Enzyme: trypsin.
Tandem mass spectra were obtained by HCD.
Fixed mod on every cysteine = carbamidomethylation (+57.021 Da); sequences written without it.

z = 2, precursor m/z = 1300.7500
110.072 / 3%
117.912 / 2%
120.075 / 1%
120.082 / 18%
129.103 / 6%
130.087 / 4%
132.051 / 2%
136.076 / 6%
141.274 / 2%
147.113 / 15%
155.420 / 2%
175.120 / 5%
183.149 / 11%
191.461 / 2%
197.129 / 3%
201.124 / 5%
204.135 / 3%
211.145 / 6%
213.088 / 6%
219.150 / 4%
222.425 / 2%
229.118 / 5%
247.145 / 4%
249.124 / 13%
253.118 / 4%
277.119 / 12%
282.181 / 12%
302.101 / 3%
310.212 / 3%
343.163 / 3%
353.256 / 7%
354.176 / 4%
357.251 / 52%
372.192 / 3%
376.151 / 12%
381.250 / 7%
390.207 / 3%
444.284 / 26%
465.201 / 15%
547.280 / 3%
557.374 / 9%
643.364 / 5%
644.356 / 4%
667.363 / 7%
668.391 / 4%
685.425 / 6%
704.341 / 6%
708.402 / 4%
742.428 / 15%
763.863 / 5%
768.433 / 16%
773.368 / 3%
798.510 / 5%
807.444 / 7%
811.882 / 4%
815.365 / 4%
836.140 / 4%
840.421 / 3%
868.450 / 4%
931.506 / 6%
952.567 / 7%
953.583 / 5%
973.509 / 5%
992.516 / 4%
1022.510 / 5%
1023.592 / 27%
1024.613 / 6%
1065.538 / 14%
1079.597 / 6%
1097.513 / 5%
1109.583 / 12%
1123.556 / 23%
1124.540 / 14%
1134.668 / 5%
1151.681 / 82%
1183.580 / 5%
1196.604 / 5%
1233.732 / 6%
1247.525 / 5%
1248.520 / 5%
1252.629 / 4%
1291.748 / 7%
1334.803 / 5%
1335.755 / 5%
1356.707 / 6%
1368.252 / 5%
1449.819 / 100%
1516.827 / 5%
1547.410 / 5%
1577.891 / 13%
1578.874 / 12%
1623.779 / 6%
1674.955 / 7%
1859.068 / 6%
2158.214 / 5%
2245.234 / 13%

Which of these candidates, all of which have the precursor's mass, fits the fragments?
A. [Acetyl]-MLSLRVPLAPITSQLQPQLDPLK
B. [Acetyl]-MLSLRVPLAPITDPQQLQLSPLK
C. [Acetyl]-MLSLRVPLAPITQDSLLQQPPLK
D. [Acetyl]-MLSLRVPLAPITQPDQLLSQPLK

Choice B, [Acetyl]-MLSLRVPLAPITDPQQLQLSPLK. In terms of matched b and y ions, the counts are 10 for A, 16 for B, 10 for C and 13 for D.

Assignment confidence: secure
Annotated peaks: {"y1+": 147.113, "y3+": 357.251, "y4+": 444.284, "y5+": 557.374, "y6+": 685.425, "y7+": 798.510, "y10+": 1151.681, "y14+": 1577.891, "y17+": 1859.068, "b5+": 643.364, "b6+": 742.428, "b8+": 952.567, "b9+": 1023.592, "b11+": 1233.732, "b12+": 1334.803, "b13+": 1449.819, "y1-H2O+": 129.103, "y1-NH3+": 130.087, "y6-NH3+": 668.391, "y10-NH3+": 1134.668, "p-H2O++": 1291.748, "internal PL-CO": 183.149, "internal VP": 197.129, "internal LS": 201.124, "internal PL": 211.145, "internal DP": 213.088, "internal PLA": 282.181, "internal VPL": 310.212, "internal PQQ": 354.176, "internal VPLA": 381.250, "internal PQQLQL": 708.402}